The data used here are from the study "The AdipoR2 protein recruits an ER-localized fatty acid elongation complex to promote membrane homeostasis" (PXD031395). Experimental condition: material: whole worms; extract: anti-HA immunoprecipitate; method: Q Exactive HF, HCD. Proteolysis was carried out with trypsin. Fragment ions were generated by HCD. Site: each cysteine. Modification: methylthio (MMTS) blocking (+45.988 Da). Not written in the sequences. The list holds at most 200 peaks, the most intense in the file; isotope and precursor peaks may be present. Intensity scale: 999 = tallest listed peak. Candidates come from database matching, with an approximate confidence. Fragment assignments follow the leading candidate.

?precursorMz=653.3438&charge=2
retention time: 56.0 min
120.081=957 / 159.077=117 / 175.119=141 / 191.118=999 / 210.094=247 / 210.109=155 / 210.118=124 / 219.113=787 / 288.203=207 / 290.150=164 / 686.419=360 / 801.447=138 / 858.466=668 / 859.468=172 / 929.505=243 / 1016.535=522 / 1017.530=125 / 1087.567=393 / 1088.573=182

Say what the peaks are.
- y1+ +R, 175.119
- y2+ +L, 288.203
- y6+, 686.419
- y7+ +D, 801.447
- y8+ +G, 858.466
- y9+ +A, 929.505
- y10+ +S, 1016.535
- y11+ +A, 1087.567
- b2+ +AF, 219.113
- b3+ +A, 290.150
- a2+, 191.118
- AS internal, 159.077
- F immonium, 120.081
- y8+ isotope, 859.468
- y10+ isotope, 1017.530
- y11+ isotope, 1088.573

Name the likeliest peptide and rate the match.
AFASAGDGLVELR
Chance of being right: 99%

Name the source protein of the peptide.
Mitochondrial prohibitin complex protein 1 (phb-1, Q9BKU4, Caenorhabditis elegans), residues 230 to 242.